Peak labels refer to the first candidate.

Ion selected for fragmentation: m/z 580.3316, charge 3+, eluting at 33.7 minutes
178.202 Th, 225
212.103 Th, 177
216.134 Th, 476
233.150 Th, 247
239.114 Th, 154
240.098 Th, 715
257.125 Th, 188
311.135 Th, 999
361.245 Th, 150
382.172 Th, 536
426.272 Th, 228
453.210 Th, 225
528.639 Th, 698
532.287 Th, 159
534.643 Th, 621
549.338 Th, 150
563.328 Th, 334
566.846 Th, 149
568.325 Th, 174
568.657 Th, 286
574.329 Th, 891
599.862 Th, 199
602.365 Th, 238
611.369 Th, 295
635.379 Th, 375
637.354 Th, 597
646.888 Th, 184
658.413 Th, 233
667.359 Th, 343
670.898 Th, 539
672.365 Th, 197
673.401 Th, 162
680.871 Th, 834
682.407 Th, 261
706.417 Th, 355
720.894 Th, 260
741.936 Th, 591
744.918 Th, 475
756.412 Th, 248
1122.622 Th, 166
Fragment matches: 233.15 = y2; 361.25 = y3; 658.41 = y6; 549.34 = y10++; 599.86 = y11++; 635.38 = y12++; 670.90 = y13++; 706.42 = y14++; 741.94 = y15++; 257.13 = b2; 239.11 = b2-H2O; 240.10 = b2-NH3; 311.14 = b3-NH3; 382.17 = b4-NH3; 453.21 = b5-NH3; 532.29 = b11-H2O++; 637.35 = b13-H2O++; 680.87 = b14-H2O++; 744.92 = b15-H2O++; 574.33 = precursor-H2O+++; 216.13 = internal SK; 426.27 = internal PLSK
Best match: QQAAAATPRSVPLSKLT, 99%
Modifications: none | Chemical formula: C75H131N23O24 | Precursor mass error: -0.4 ppm | Share of listed intensity explained: 65% | Bond coverage: 9 of 16 | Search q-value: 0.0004 | Protein: 2-oxoglutarate dehydrogenase, mitochondrial (LOC112275989, A0A2K1IIE6) | Location: 70-86 | Neutral mass: 1737.973 Da

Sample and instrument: The sample analysed here came from Physcomitrium patens. Endogenous peptide extraction as described previously; LC-MS/MS on a Q Exactive HF. The sample: material: gametophore; extract: endogenous peptides. Keep in mind that nobody digested this sample with a protease before measuring it. MS instrument: Q Exactive HF | fragmentation: HCD.